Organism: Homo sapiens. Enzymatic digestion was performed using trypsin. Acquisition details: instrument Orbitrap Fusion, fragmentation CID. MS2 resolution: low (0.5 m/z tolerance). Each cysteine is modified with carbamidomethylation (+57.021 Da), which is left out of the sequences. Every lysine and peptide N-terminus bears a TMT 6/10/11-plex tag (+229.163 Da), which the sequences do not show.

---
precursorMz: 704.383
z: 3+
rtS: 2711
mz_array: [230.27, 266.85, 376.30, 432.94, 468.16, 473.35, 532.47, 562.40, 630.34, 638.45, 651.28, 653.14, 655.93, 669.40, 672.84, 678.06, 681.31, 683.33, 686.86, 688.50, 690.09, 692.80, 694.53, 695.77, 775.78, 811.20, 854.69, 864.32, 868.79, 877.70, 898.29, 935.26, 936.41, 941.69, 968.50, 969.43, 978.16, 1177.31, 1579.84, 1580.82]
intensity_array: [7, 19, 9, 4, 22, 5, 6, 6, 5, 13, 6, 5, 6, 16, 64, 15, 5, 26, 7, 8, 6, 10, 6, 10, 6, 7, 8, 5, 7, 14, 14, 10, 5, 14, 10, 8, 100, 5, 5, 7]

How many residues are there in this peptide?
17 residues.

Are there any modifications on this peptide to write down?
None to report.

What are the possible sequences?
SSSASSAGALESSLDRK
Conf.: very high

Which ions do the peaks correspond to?
266.85	y2^2
376.30	y1
432.94	b8^2
468.16	b9^2 or y6^2
473.35	b3-18
562.40	b4
630.34	y3-17
653.14	y10^2
688.50	y11^2
775.78	y13^2
811.20	y14^2
854.69	y15^2
864.32	b8
868.79	b16^2
898.29	y16^2
935.26	b9
936.41	b9 M+1
1579.84	b15

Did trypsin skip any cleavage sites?
1; cleavage was missed after R16.

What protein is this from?
Regulation of nuclear pre-mRNA domain-containing protein 2 (RPRD2, Q5VT52), residues 14 to 30.